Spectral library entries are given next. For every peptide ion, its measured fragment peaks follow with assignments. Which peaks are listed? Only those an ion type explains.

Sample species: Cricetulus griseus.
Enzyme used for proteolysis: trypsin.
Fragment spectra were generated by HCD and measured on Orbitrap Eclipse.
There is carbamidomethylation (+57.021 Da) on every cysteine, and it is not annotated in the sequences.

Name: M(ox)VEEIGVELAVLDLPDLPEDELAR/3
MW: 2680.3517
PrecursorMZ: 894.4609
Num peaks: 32
185.092 4 int PD-CO
201.122 4 int VE-CO
213.087 12 int PD
229.117 6 int VE
259.092 4 int EE
326.171 9 int DLP
328.186 8 int VLD
399.225 4 int EIGV
415.206 6 y7²⁺
488.281 5 y4
505.191 2 b4
577.787 18 y10²⁺
603.302 4 y5
618.281 3 b5
634.327 3 y11²⁺
732.345 3 y6
774.367 4 b7
829.403 44 y7
885.407 3 b8-H2O
903.405 11 b8
942.489 19 y8
1016.490 3 b9
1023.534 3 y19-H2O²⁺
1057.521 8 y9
1087.534 8 b10
1137.555 3 y10-NH3
1154.563 100 y10
1186.590 6 b11
1267.645 7 y11
1382.675 15 y12
1495.773 6 y13
1594.846 2 y14
Assignment confidence: 90%

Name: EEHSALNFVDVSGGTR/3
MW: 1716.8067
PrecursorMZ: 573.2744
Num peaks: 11
175.118 32 y1
390.209 20 y4
477.240 51 y5
576.307 29 y6
667.310 11 b6
691.334 100 y7
721.360 12 y14-H2O²⁺
763.336 10 b7-H2O
781.343 33 b7
790.399 15 y8
928.407 26 b8
Assignment confidence: 99%